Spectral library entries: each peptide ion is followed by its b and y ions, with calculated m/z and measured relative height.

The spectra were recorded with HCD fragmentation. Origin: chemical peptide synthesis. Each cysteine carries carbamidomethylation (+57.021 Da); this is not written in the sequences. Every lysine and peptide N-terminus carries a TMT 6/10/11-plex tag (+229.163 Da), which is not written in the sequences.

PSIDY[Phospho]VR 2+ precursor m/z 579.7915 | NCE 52
175.119 999 y1
274.187 100 y2
414.255 370 b2
517.217 340 y3
527.339 100 b3
632.244 70 y4
642.366 659 b4
745.328 30 y5
832.360 40 y6
885.396 20 b5

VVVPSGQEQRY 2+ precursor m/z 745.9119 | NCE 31
182.081 10 y1
329.239 579 b1
338.182 20 y2
428.307 729 b2
466.241 300 y3
482.728 30 y8^2+
527.375 889 b3
595.283 20 y4
655.375 200 b10^2+
711.460 80 b5
723.342 10 y5
768.482 70 b6
780.363 40 y6
867.396 50 y7
896.540 100 b7
964.448 999 y8
1025.583 180 b8
1063.517 350 y9
1153.641 40 b9
1162.585 589 y10

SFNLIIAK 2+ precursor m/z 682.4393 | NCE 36
317.202 509 b1
376.276 609 y1
447.313 859 y2
464.271 280 b2
560.397 919 y3
578.314 789 b3
673.481 519 y4
691.398 999 b4
786.565 210 y5
804.482 959 b5
900.608 190 y6
917.566 480 b6
988.603 200 b7
1047.676 140 y7